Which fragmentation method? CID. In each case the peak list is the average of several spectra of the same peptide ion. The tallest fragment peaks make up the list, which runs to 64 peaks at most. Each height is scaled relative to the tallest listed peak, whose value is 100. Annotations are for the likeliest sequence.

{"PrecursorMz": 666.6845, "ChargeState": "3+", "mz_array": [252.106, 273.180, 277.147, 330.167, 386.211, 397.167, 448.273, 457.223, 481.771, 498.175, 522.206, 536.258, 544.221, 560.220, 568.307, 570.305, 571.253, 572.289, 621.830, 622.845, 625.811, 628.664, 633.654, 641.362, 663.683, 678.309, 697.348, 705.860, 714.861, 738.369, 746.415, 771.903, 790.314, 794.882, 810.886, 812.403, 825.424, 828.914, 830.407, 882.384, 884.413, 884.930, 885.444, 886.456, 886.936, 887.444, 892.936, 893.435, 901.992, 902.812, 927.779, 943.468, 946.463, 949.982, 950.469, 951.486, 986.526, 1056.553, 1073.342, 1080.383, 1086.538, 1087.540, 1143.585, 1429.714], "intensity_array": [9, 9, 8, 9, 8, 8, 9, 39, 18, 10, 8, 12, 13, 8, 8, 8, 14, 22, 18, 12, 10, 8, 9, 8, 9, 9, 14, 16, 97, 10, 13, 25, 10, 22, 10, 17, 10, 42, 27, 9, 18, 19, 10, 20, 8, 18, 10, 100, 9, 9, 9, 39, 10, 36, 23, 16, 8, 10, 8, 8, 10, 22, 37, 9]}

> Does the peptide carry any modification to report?
No reportable modification.

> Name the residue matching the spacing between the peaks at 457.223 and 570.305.
For a gap of 113.082, the match is leucine or isoleucine (L/I), with residue mass 113.084.

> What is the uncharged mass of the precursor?
That works out to 1997.032 Da: (m/z − 1.00728) × 3.

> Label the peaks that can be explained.
448.27 (y4), 886.46 (y8), 943.47 (y9 +G), 1056.55 (y10 +L), 1143.59 (y11 +S), 621.83 (y12(2+) +V), 714.86 (y14(2+) +GE), 828.91 (y16(2+) +DI), 893.44 (y17(2+) +E), 949.98 (y18(2+) +L), 633.65 (y18(3+)), 457.22 (b4), 570.31 (b5 +I), 705.86 (y14-H2O(2+)), 884.93 (y17-NH3(2+)), 885.44 (y17-NH3(2+) iso1), 950.47 (y18(2+) iso1)

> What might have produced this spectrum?
VLEDIGEVSLGDHSVSLTK - secure